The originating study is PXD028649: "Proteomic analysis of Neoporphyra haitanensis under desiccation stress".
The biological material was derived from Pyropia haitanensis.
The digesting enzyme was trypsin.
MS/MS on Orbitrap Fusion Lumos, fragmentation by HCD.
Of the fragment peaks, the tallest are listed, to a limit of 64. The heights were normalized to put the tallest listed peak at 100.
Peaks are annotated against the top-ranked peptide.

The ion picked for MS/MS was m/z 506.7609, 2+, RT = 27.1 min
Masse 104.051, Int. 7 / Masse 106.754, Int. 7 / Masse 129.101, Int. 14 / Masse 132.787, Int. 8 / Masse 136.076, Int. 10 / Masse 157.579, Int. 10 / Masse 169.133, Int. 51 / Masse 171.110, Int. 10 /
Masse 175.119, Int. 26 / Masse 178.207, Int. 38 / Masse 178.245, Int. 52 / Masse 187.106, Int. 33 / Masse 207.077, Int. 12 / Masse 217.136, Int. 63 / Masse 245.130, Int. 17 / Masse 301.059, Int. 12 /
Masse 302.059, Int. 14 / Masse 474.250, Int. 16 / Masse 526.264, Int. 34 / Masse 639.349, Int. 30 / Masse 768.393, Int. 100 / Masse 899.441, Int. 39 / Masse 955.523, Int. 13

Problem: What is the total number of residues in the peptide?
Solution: 8 residues.

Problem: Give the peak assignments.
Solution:
* 175.119 = y1 +R
* 526.264 = y4 +STY
* 639.349 = y5 +I
* 768.393 = y6 +E
* 899.441 = y7 +M
* 245.130 = b2 +LM
* 217.136 = a2
* 104.051 = Imm-M
* 136.076 = Imm-Y

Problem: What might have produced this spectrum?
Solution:
- LMEISTYR (0.99)

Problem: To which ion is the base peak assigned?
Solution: The ion y6 accounts for m/z 768.393: the last 6 residues (EISTYR), charge 1+.